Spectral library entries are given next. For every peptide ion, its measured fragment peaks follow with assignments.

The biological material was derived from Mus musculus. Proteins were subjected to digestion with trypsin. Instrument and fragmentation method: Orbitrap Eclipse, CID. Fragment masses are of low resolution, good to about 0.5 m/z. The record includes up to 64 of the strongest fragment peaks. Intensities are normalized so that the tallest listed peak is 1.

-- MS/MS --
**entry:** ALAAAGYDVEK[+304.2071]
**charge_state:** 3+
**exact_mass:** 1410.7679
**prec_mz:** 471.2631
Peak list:
157.13/0.080 "a2"
185.10/0.127 "b2"
194.61/0.039
226.19/0.088 "y1++"
230.02/0.091
256.22/0.075 "b3"
262.18/0.064
281.70/0.435
290.71/0.516 "y2++"
305.18/0.036
322.18/0.033
327.17/0.164 "b4"
331.96/0.034
340.25/0.123 "y3++"
343.24/0.200
367.15/0.028
370.34/0.040
388.52/0.043
398.15/0.340 "y4++ or b5"
402.84/0.116
407.26/0.068
416.86/0.611 "b9++"
442.75/0.029
443.31/0.029
449.20/0.034
450.02/0.076
450.54/0.071
451.47/1.000 "y1"
452.40/0.132 "y1 isotope"
454.11/0.081
455.39/0.109 "b6"
459.48/0.056
462.78/0.043
481.48/0.286 "b10++"
505.59/0.031
507.75/0.122 "y6++"
508.39/0.103
543.34/0.192 "y7++"
544.27/0.060
549.74/0.033
562.53/0.074 "y2-H2O"
564.36/0.039
578.77/0.130 "y8++"
579.49/0.078
580.47/0.939 "y2"
614.47/0.617 "y9++"
617.25/0.052
618.41/0.156 "b7"
619.44/0.036 "b7 isotope"
620.72/0.051
626.89/0.029
628.97/0.038
629.62/0.034
635.26/0.030
635.91/0.040
648.21/0.034
680.46/0.072
733.46/0.714 "b8"
734.45/0.103 "b8 isotope"
777.46/0.050
786.56/0.032
814.43/0.035
832.52/0.495 "b9"
833.35/0.109 "b9 isotope"
Reliability: 0.99